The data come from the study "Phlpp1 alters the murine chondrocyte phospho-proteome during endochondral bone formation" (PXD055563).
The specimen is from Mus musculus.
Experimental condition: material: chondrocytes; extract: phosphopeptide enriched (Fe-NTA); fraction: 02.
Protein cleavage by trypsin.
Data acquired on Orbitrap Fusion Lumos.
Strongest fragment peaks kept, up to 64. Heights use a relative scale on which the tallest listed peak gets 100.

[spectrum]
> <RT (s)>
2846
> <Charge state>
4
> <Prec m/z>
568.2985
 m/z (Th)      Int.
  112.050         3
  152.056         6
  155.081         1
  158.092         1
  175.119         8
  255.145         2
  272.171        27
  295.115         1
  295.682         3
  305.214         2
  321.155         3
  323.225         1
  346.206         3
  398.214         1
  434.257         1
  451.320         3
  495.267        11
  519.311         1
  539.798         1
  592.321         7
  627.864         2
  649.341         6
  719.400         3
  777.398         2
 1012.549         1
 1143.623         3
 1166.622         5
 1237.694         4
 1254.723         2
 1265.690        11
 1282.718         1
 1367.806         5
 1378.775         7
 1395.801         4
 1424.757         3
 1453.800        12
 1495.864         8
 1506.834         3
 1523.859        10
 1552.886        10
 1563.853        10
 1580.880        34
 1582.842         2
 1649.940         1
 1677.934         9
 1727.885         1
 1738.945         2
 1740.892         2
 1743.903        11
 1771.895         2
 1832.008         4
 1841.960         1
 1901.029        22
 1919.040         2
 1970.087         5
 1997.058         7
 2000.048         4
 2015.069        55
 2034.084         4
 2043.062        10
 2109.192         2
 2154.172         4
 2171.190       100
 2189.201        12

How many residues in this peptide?
A total of 18 residues.

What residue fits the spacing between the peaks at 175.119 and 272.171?
The interval measures 97.052 and matches proline (P), residue mass 97.053.

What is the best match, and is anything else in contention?
[TMTpro]-EREPGRPGVLQGPPGS[Phospho]PR
Certainty: 99%

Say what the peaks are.
155.08 -> internal PG | 158.09 -> y1-17 | 175.12 -> y1 | 255.15 -> y2-17 | 272.17 -> y2 | 295.68 -> b2^2 | 305.21 -> intact tag | 398.21 -> y4-98 | 434.26 -> b1 | 495.27 -> y5-98 | 649.34 -> y7-98 | 719.40 -> b3 | 777.40 -> y8-98 | 1012.55 -> b6-17 | 1143.62 -> y12-98 | 1166.62 -> b8-17 | 1254.72 -> a9 | 1265.69 -> b9-17 | 1282.72 -> b9 | 1367.81 -> a10 | 1378.78 -> b10-17 | 1395.80 -> b10 | 1453.80 -> y15-98 | 1495.86 -> a11 | 1506.83 -> b11-17 | 1523.86 -> b11 | 1552.89 -> a12 | 1563.85 -> b12-17 | 1580.88 -> b12 | 1582.84 -> y16-98 | 1649.94 -> a13 | 1677.93 -> b13 | 1738.95 -> y17-98 | 1832.01 -> b15 | 1901.03 -> b16-98